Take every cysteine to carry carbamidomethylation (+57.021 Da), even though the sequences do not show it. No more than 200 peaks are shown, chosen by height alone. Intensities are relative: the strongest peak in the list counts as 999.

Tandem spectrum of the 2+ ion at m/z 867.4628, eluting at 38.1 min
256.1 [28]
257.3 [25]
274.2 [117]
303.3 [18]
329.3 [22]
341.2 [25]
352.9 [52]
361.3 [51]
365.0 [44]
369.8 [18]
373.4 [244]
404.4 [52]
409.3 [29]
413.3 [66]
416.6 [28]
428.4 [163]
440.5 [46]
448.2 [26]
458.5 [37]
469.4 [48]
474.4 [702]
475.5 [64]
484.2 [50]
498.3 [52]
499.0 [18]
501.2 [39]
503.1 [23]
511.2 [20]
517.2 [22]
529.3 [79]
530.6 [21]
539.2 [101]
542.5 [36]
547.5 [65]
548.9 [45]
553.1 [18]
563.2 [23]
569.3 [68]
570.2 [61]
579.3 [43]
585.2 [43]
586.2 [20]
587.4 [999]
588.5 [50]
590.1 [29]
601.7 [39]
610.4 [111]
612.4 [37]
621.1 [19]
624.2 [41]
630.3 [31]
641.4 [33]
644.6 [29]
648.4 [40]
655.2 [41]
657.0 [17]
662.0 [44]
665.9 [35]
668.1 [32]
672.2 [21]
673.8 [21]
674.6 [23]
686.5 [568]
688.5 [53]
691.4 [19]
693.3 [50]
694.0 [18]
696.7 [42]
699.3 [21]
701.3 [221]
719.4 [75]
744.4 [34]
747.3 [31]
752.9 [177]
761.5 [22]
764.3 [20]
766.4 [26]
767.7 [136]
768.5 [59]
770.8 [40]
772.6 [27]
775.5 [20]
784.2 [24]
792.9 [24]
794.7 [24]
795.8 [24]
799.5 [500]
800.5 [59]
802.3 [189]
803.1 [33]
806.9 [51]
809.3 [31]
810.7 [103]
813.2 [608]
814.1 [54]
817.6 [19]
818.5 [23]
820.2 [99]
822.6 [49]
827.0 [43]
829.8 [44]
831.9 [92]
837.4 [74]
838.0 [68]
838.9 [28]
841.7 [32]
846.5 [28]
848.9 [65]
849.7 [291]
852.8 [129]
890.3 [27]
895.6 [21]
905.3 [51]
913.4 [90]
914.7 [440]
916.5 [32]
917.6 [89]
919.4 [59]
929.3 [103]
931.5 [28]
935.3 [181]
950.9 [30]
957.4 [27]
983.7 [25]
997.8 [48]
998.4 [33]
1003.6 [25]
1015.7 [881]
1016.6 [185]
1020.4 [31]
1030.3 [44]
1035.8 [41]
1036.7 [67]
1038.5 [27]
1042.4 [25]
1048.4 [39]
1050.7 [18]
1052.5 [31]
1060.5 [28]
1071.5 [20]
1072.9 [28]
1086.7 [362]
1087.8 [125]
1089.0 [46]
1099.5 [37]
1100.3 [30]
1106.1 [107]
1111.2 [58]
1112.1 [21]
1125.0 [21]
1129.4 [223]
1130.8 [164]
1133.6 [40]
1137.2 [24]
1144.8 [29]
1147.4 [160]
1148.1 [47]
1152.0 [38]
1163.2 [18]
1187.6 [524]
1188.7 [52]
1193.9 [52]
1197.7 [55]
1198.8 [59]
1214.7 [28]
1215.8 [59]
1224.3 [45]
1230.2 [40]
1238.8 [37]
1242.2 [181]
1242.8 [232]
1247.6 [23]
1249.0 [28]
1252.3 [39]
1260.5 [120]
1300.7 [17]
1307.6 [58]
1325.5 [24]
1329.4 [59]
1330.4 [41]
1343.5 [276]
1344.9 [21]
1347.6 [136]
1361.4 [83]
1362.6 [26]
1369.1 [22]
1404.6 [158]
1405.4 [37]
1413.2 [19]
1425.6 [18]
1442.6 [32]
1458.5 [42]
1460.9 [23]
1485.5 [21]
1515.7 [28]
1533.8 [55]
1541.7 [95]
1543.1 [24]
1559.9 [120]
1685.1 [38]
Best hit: LSEGCTATDLVLTVVR
Estimated probability: 99%
PTMs: only the fixed ones
Molecular formula: C73H128N20O26S
Monoisotopic mass: 1732.9029 Da
Explained intensity: 52%
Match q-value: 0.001
Organism: Trypanosoma brucei
Measured neutral mass: 1732.911 Da
Stretches of unproven order: L1-S2
Identified fragments:
mz,ion
587.4,y5
1015.7,y9
474.4,y4
686.5,y6
1187.6,y11
799.5,y7
914.7,y8
1086.7,y10
1343.5,b13-H2O
373.4,y3
1242.8,b12-H2O
701.3,b7-H2O
802.3,b8-H2O
1016.6,y9 13C
935.3,b9
1147.4,b11
1404.6,y13
767.7,y14^2
1347.6,y12
1087.8,y10 13C
1260.5,b12
1559.9,b15
274.2,y2
820.2,b8
1541.7,b15-H2O
917.6,b9-H2O
529.3,b5-H2O
719.4,b7
475.5,y4 13C
800.5,y7 13C
1533.8,y14
1188.7,y11 13C
588.5,y5 13C
648.4,b6
1405.4,y13 13C
630.3,b6-H2O
1460.9,b14

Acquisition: The sample is from Trypanosoma brucei. Sample conditions: material: cell lysate; treatment: affinity pull-down with TbUMSBP2 bait; extract: high-salt eluate, SDS-PAGE gel band, tryptic digest. The peptides come from proteins digested with trypsin. Precursors were fragmented using CID; instrument: LTQ Orbitrap. Fragment masses are of low resolution, good to about 0.5 m/z.